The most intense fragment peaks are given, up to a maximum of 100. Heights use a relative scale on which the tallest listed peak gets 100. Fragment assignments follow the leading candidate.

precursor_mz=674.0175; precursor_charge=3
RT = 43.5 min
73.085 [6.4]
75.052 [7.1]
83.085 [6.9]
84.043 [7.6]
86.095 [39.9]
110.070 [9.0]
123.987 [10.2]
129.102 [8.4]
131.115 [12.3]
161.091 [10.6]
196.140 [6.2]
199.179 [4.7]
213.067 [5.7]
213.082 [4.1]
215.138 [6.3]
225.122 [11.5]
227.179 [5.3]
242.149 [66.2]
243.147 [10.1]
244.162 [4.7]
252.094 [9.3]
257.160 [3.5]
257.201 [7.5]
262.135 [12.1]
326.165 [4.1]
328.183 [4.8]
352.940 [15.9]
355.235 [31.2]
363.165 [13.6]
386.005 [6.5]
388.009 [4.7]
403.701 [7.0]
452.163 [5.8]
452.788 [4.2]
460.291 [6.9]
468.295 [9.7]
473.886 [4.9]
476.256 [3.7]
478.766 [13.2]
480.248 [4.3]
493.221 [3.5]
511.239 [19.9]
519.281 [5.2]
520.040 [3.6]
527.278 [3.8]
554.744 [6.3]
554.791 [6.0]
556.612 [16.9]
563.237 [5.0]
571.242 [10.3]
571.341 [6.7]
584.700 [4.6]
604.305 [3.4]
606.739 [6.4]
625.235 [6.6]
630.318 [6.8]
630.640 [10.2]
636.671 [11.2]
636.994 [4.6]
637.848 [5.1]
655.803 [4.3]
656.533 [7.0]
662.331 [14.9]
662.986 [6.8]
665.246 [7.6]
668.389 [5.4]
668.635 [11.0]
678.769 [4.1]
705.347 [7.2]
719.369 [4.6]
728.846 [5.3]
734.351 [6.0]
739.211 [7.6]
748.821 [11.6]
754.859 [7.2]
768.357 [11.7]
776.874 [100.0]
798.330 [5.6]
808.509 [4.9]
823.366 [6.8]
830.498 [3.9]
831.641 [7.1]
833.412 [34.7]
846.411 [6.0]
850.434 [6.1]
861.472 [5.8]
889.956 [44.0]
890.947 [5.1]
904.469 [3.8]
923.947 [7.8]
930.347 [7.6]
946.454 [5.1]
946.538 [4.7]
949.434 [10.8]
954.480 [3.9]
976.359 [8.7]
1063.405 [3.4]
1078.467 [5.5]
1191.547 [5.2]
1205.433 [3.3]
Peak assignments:
ion	m/z
y4	519.281
y8	949.434
y13++	776.874
y14++ +I	833.412
y15++ +L	889.956
b2 +IQ	242.149
b3 +L	355.235
b7	830.498
y5-H2O	630.318
y11-NH3++	655.803
y13-NH3++	768.357
b2-NH3	225.122
b15-NH3++	850.434
Imm-L/I	86.095
Imm-H	110.070
Peptide call: IQLIPQHLQEGDESKER
Match confidence: 90%
PTMs: none | Molecular formula: C86H142N26O30 | Calculated mass: 2019.0385 Da | Share of listed intensity explained: 39% | Cleavages seen: 6 of 16 | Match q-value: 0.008 | Protein match: Far upstream element-binding protein 3 (L484_026110, W9RG82) | Location: 302-318 | Observed mass: 2019.031 Da

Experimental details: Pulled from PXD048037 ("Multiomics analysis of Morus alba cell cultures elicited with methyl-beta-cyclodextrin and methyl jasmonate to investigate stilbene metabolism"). Species: Morus alba. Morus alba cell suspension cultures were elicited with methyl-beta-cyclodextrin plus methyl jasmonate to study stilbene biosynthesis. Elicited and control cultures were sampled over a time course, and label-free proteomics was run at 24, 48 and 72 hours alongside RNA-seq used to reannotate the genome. Sample details: material: suspension culture cells; extract: total protein, phenol extraction, tryptic digest. The digest was prepared with trypsin. The instrument in this experiment was 6550 iFunnel Q-TOF LC/MS; ions were fragmented by CID.